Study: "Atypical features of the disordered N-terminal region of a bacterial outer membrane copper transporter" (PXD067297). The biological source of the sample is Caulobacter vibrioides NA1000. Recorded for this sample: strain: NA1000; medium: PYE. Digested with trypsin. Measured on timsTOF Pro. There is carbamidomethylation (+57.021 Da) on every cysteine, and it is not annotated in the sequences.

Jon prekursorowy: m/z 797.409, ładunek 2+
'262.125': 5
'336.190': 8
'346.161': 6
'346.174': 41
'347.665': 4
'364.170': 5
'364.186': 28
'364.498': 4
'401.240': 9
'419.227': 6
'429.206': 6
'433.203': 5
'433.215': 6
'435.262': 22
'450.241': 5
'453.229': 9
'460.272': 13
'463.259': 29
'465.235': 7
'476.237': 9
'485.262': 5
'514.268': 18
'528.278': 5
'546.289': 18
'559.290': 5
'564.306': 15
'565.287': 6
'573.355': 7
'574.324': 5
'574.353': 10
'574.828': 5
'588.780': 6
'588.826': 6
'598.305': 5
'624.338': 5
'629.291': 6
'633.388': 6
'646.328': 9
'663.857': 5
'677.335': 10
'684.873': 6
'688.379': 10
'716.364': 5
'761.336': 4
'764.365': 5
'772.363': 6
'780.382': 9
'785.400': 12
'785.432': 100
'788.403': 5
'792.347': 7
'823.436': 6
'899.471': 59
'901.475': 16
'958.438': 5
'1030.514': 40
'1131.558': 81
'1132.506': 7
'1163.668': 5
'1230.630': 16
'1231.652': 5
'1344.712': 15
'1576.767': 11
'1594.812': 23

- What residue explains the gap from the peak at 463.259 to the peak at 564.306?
  Taking the difference yields 101.047, in agreement with threonine (T), residue mass 101.048.

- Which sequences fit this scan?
  YSIVTMNPDLVWR (confidence 0.99)

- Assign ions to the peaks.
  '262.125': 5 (?)
'336.190': 8 (a3+)
'346.161': 6 (?)
'346.174': 41 (b3-H2O+)
'347.665': 4 (?)
'364.170': 5 (?)
'364.186': 28 (b3+)
'364.498': 4 (?)
'401.240': 9 (SIVT internal)
'419.227': 6 (?)
'429.206': 6 (?)
'433.203': 5 (?)
'433.215': 6 (?)
'435.262': 22 (a4+)
'450.241': 5 (y7++)
'453.229': 9 (?)
'460.272': 13 (y3+)
'463.259': 29 (b4+)
'465.235': 7 (?)
'476.237': 9 (?)
'485.262': 5 (?)
'514.268': 18 (DLVW internal)
'528.278': 5 (?)
'546.289': 18 (b5-H2O+)
'559.290': 5 (?)
'564.306': 15 (b5+)
'565.287': 6 (?)
'573.355': 7 (y4+)
'574.324': 5 (?)
'574.353': 10 (?)
'574.828': 5 (?)
'588.780': 6 (?)
'588.826': 6 (?)
'598.305': 5 (?)
'624.338': 5 (?)
'629.291': 6 (?)
'633.388': 6 (?)
'646.328': 9 (?)
'663.857': 5 (y11-NH3++)
'677.335': 10 (b6-H2O+)
'684.873': 6 (?)
'688.379': 10 (y5+)
'716.364': 5 (?)
'761.336': 4 (?)
'764.365': 5 (?)
'772.363': 6 (?)
'780.382': 9 (?)
'785.400': 12 (?)
'785.432': 100 (y6+)
'788.403': 5 (precursor-H2O++)
'792.347': 7 (b7-NH3+)
'823.436': 6 (?)
'899.471': 59 (y7+)
'901.475': 16 (?)
'958.438': 5 (?)
'1030.514': 40 (y8+)
'1131.558': 81 (y9+)
'1132.506': 7 (?)
'1163.668': 5 (?)
'1230.630': 16 (y10+)
'1231.652': 5 (?)
'1344.712': 15 (?)
'1576.767': 11 (?)
'1594.812': 23 (?)

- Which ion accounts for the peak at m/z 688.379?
  Ion y5+ is the peak at m/z 688.379: the last 5 residues (DLVWR), charge 1+.